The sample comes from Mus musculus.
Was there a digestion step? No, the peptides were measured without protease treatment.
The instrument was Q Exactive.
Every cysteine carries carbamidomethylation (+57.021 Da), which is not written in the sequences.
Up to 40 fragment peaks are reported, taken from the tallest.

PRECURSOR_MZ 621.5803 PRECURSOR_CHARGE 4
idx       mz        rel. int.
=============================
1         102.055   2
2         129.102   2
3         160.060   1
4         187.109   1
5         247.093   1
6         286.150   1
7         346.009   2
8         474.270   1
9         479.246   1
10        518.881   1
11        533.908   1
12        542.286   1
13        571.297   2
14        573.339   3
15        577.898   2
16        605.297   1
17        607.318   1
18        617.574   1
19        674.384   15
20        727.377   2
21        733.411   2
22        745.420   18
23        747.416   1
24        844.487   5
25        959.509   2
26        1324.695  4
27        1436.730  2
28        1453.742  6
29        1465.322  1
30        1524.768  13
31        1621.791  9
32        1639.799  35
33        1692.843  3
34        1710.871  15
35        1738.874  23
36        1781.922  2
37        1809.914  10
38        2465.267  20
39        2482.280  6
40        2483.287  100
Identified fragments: {"474.270": "y_4", "573.339": "y_5", "674.384": "y_6", "745.420": "y_7", "844.487": "y_8", "959.509": "y_9", "571.297": "b_4", "286.150": "b_4++", "1324.695": "b_11", "1453.742": "b_12", "727.377": "b_12++", "1524.768": "b_13", "1639.799": "b_14", "1738.874": "b_15", "1809.914": "b_16", "1710.871": "y_16-H2O", "1436.730": "b_12-NH3", "1621.791": "b_14-H2O", "102.055": "a_1", "1781.922": "a_16", "2483.287": "precursor"}
Peptide candidates: {"EERRPSPKESKEADVATVRLGE": "fairly confident, 90%"}
Modifications: none
Elemental formula: C103H175N33O38
Calculated monoisotopic mass: 2482.2776 Da
Explained intensity: 84%
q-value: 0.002
Source protein: Secretogranin-1 (Chgb, P16014)
Residues: 309-330
Order not shown by the fragments: E1-R4, P5-K11, R19-E22